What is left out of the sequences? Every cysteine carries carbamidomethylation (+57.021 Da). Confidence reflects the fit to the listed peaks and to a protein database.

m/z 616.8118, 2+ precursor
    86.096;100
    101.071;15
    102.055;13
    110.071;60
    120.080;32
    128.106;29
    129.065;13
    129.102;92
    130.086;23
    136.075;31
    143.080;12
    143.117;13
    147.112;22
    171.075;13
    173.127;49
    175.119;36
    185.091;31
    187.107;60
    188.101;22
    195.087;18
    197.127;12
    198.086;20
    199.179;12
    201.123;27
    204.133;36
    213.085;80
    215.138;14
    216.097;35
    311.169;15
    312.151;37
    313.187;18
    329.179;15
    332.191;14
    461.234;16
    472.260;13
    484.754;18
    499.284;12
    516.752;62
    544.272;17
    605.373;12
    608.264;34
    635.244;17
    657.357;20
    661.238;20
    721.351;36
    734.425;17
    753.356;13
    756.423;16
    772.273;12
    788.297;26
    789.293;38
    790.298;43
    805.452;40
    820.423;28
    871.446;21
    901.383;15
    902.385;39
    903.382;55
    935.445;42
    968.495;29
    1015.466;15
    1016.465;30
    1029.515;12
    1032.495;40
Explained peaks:
147.11 → y1
204.13 → y2
332.19 → y3
461.23 → y4
608.26 → y5
721.35 → y6
820.42 → y7
935.45 → y8
1032.50 → y9
516.75 → y9++
201.12 → b2
129.10 → y1-H2O
130.09 → y1-NH3
187.11 → y2-NH3
544.27 → y5-CH4SO
657.36 → y6-CH4SO
756.42 → y7-CH4SO
871.45 → y8-CH4SO
968.50 → y9-CH4SO
1015.47 → y9-NH3
484.75 → y9-CH4SO++
173.13 → a2
86.10 → imm L/I
101.07 → imm Q
102.06 → imm E
Match: VTPDVLM[Oxidation]EQGK, firm
Formula: C52H89N13O19S
Mass error: -2.3 ppm
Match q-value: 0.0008
From protein: Citrate synthase (MEDL_8294, A0A8S3QET5)
Precursor neutral mass: 1231.609 Da
Order taken from the database: V1-T2

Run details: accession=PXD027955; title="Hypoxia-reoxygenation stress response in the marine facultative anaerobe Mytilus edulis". The sample analysed here came from Mytilus edulis. Digest: trypsin. Instrument: Q Exactive.